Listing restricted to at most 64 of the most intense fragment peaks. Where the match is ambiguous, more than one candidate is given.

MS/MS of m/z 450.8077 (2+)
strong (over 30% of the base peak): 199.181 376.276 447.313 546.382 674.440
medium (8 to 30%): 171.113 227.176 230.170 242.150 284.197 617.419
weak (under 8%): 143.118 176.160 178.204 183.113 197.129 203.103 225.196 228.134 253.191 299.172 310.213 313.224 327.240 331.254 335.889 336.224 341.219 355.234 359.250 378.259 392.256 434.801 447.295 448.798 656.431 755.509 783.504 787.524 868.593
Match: ILGAVAK[TMT6plex]
Estimated probability: 99%
PTMs: a TMT 6/10/11-plex tag on K7 | Molecular formula: C39[13C]4H78N9[15N]O10 | Monoisotopic mass: 899.6007 Da | Bonds covered: 6 of 6 | Protein: Vinculin (Vcl, Q64727) | Protein positions: 824-830 | Species: Mus musculus | Precursor neutral mass: 899.601 Da
Interpreted peaks: 376.276 y1, 447.313 y2, 546.382 y3, 617.419 y4, 674.440 y5, 787.524 y6, 227.176 b2, 284.197 b3, 355.234 b4, 359.250 y1-NH3, 199.181 a2, 327.240 a4, 143.118 internal-LG-CO, 171.113 internal-LG, 228.134 internal-GAV, 242.150 internal-LGA, 299.172 internal-GAVA, 341.219 internal-LGAV, 230.170 intact tag

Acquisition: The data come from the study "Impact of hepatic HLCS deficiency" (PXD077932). The sample was sourced from Mus musculus. The sample: run type: fraction series; material: liver; genotype: Hlcs floxed; time: 24 h fasted; tmt mix: eGFP-injected control and iCre-injected Hlcs liver knockout; fraction: 6. Protein cleavage by trypsin. The measurements used Orbitrap Fusion Lumos as the mass spectrometer and HCD for fragmentation.